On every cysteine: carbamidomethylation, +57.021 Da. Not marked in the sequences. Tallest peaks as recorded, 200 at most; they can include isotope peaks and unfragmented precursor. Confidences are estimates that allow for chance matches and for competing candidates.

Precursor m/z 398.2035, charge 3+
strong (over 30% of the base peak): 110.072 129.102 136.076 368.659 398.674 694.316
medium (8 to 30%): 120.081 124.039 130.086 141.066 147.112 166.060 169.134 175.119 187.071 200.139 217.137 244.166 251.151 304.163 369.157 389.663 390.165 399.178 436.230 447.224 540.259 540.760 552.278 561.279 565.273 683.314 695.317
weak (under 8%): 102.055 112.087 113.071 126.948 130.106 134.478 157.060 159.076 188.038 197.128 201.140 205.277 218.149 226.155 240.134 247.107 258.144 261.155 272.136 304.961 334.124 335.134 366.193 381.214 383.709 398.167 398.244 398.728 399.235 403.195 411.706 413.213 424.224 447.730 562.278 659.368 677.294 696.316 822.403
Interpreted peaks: y1 (175.119), y3 (436.230), y4 (565.273), y5 (694.316), y6 (822.403), y6 2+ (411.706), y7 2+ (447.224), y9 2+ (540.259), y2-NH3 (272.136), y5-NH3 (677.294), y6-NH3 2+ (403.195), imm(E) (102.055), imm(R-NH3) (112.087), imm(F) (120.081), y7 2+ M+1 (447.730), y9 2+ M+1 (540.760), y5 M+1 (695.317), y5 M+2 (696.316)
Candidates:
1. IGEAKEEFNR: very high
Modifications: none
Elemental formula: C51H81N15O18
Organism: Anncaliia algerae
Order taken from the database: G2-E3, F8-N9

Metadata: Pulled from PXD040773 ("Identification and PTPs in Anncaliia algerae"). Sampled organism(s): Anncaliia algerae. Sample conditions: material: purified polar tubes from germinated spores; extract: 2.5% SDS extract. Cleaved with trypsin. Fragmentation by HCD; spectra measured on Q Exactive HF.